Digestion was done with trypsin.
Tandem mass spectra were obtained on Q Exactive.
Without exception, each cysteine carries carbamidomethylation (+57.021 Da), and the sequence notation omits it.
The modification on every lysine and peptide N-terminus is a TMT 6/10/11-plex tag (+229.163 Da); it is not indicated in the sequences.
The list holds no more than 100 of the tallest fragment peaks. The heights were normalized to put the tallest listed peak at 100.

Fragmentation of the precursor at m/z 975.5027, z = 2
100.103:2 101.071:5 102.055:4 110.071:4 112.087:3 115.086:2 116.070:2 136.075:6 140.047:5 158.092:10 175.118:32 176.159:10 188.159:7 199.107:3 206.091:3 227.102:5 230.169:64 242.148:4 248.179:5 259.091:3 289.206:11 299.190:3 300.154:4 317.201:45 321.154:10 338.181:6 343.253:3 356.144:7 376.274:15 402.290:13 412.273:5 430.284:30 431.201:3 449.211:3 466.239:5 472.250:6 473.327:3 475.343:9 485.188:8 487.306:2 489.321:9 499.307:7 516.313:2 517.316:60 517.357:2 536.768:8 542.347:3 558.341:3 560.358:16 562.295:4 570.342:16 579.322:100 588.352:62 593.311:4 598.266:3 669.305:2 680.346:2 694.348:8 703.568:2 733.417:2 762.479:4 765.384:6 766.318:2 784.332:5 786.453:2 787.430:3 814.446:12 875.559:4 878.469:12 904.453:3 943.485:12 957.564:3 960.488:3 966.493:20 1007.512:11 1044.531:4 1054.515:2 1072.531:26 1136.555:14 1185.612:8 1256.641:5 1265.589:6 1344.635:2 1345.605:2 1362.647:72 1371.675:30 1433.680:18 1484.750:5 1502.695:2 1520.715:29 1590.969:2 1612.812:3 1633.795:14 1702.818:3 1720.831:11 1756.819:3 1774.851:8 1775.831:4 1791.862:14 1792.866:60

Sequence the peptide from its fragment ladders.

The precursor, m/z 975.5027 with charge state 2+, has neutral mass 1948.991 Da.

We read the y series from the C-terminus, starting from water plus a proton (19.018):
y1 175.118: +156.100 = R
y2 338.181: +163.063 = Y
y3 466.239: +128.058 = Q
y4 579.322: +113.083 = L/I
y5 694.348: +115.026 = D
y6 765.384: +71.036 = A
y7 878.469: +113.085 = L/I
y8 1007.512: +129.043 = E
y9 1136.555: +129.043 = E
y10 1265.589: +129.034 = E
y11 1362.647: +97.058 = P
y12 1433.680: +71.033 = A
y13 1520.715: +87.035 = S
y14 1633.795: +113.080 = L/I
From the last y ion to the intact peptide (MH+): 316.20 = S with the terminal +229.16

For the b series, read from the N-terminus and start from a proton (1.007):
b1 317.201: +316.194 = S with the terminal +229.16
b2 430.284: +113.083 = L/I
b3 517.316: +87.032 = S
b4 588.352: +71.036 = A
b6 814.446: +226.094 = tentatively E + P, order unknown
b7 943.485: +129.039 = E
b8 1072.531: +129.046 = E
b9 1185.612: +113.081 = L/I
b10 1256.641: +71.029 = A
b11 1371.675: +115.034 = D
b12 1484.750: +113.075 = L/I
b13 1612.812: +128.062 = Q
MH+ - H2O - last b ion: 319.18 = tentatively R + Y, order unknown

The assignment is SLSAPEEEIADLQYR, and calculation gives its mass as 1948.994 Da. The masses do not tell L from I, so that choice is not read from the ladders.

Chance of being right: 99%
Annotated peaks: 101.07 immonium Q | 102.06 immonium E | 112.09 immonium R-NH3 | 136.08 immonium Y | 158.09 y1-NH3 | 175.12 y1 | 199.11 int PE-CO | 227.10 int PE | 230.17 whole tag | 242.15 int LQ | 259.09 int EE | 289.21 a1 | 300.15 int IAD | 317.20 b1 | 321.15 y2-NH3 | 338.18 y2 | 356.14 int PEE | 402.29 a2 | 412.27 b2-H2O | 430.28 b2 | 449.21 y3-NH3 | 466.24 y3 | 485.19 int PEEE | 489.32 a3 | 499.31 b3-H2O | 517.32 b3 | 560.36 a4 | 562.30 y4-NH3 | 570.34 b4-H2O | 579.32 y4 | 588.35 b4 | 598.27 int PEEEI | 669.31 int PEEEIA | 694.35 y5 | 765.38 y6 | 786.45 a6 | 814.45 b6 | 878.47 y7 | 943.49 b7 | 966.49 precursor-H2O++ | 1007.51 y8 | 1044.53 a8 | 1054.52 b8-H2O | 1072.53 b8 | 1136.56 y9 | 1185.61 b9 | 1256.64 b10 | 1265.59 y10 | 1344.64 y11-H2O | 1362.65 y11 | 1371.68 b11 | 1433.68 y12 | 1484.75 b12 | 1502.70 y13-H2O | 1520.72 y13 | 1612.81 b13 | 1633.80 y14